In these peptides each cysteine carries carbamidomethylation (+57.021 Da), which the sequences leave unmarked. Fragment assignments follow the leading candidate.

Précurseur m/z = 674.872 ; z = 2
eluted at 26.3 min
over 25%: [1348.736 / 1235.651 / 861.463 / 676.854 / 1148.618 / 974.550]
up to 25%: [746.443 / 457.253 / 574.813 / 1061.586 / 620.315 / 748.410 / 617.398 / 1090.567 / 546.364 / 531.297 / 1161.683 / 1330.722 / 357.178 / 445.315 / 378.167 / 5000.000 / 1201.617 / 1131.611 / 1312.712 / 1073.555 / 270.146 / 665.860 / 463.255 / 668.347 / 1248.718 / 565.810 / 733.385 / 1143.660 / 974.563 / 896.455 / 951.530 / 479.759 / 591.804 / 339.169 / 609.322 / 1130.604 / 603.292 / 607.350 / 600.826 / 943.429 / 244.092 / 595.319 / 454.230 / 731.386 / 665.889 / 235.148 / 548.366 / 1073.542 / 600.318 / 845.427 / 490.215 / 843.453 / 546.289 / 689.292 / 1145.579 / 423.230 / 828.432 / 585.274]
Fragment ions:
445.315: y4
546.364: y5 +T
617.398: y6 +A
746.443: y7 +E
861.463: y8 +D
974.550: y9 +L
1061.586: y10 +S
531.297: y10²⁺
1148.618: y11 +S
574.813: y11²⁺
1235.651: y12 +S
843.453: y8-H2O
1130.604: y11-H2O
565.810: y11-H2O²⁺
609.322: y12-H2O²⁺
270.146: b3-H2O
357.178: b4-H2O
665.860: prec-H2O²⁺
1348.736: prec
Best match: ISSSLDEATGLKK (secure)
Share of listed intensity explained: 59%
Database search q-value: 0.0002
Measured neutral mass: 1347.729 Da

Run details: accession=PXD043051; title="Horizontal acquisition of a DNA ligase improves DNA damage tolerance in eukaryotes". The sample originates from Adineta vaga. Conditions of this sample: material: whole animal soluble protein extract. Proteins were proteolysed with trypsin. Tandem mass spectra were obtained on timsTOF Pro.